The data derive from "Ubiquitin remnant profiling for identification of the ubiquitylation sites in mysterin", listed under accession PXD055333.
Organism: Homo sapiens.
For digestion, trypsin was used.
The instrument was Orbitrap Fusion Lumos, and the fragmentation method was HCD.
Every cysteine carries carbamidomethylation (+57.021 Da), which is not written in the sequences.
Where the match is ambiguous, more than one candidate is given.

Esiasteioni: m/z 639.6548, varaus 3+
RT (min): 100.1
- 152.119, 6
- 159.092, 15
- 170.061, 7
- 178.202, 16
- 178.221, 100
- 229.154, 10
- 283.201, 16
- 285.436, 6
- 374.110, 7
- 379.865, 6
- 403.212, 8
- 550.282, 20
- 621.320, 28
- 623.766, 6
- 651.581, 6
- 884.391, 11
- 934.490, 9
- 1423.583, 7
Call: WPVDAWEVAK(gg)AFMPR (90%)
Modifications: a diglycine remnant of ubiquitin on K10
Calculated monoisotopic mass: 1915.9403 Da
Error: +1.2 ppm
Bonds covered: 5 of 14
Species: Homo sapiens
Neutral mass: 1915.943 Da
Marked peaks:
159.09 imm. W
403.21 y_3
550.28 y_4
621.32 y_5
884.39 b_7
934.49 y_7